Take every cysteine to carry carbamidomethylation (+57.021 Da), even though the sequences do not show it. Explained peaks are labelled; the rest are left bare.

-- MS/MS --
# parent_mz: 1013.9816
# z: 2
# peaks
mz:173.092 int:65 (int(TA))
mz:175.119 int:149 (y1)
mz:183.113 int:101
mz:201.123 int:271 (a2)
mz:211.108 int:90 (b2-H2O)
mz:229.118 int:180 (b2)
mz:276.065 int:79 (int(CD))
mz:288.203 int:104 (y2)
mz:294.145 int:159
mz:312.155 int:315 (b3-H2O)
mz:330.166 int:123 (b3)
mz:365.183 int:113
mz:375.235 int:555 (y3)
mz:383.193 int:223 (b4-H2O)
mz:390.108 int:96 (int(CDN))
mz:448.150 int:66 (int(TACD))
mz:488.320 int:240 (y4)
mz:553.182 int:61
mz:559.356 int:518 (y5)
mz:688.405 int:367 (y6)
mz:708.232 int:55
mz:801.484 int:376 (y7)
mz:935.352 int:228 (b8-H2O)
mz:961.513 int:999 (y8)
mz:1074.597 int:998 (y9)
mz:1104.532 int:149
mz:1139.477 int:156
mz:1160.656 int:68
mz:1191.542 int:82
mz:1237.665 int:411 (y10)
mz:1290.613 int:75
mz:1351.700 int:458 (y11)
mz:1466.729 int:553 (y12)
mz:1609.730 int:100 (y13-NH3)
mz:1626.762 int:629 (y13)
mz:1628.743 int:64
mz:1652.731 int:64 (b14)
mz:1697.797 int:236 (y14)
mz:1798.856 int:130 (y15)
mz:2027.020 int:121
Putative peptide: EVTACDNYLCLEALSLR, probability 99%
Calculated monoisotopic mass: 2025.9500 Da; Mass error: -0.6 ppm; Share of listed intensity explained: 88%; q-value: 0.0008; Protein match: Uncharacterized protein (NEMVEDRAFT_v1g243058, A7S5T2); Position in protein: 79-95; Organism: Nematostella vectensis; Measured neutral mass: 2025.949 Da

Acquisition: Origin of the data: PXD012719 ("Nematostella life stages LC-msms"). Species sampled: Nematostella vectensis. Cleavage enzyme: trypsin. The instrument was Q Exactive. These are deconvoluted peaks, so an ion of higher charge, the precursor included, can appear at its 1+ m/z.